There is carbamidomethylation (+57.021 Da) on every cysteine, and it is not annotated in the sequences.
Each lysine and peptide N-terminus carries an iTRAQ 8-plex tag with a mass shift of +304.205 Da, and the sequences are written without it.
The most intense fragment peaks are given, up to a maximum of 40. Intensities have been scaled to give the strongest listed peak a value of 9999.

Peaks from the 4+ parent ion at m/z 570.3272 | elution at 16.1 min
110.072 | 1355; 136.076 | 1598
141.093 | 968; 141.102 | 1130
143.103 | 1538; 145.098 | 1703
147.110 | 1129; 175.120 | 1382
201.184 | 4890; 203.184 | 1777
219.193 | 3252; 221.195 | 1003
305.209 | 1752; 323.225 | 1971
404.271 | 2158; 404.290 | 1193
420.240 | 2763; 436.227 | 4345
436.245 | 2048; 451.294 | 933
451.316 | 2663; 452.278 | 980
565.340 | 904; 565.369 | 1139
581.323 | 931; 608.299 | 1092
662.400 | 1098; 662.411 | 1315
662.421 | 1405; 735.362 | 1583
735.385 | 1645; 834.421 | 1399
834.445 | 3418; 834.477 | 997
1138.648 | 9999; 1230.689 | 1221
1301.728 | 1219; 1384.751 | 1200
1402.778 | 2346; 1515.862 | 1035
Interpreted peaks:
451.316	y1
662.411	y3
420.240	b1
1230.689	b8
1301.728	b9
1402.778	b10
1515.862	b11
305.209	cleaved tag
What it could be:
  DITERPTIATLTPNK, probability 99%
Molecular formula: C86[13C]14H172N26[15N]2O31
Error: -15.6 ppm
Matched intensity: 19%
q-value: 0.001
Precursor neutral mass: 2277.280 Da
Residues the ladder does not order: I2-I8, P13-N14

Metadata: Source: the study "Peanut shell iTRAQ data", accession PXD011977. Species sampled: Arachis hypogaea. Sample details: run type: fraction series; material: shell; extract: high-pH reversed-phase peptide fraction; itraq channels: mixed treatment conditions. Proteolytic enzyme: trypsin. Instrument for these spectra: TripleTOF 5600.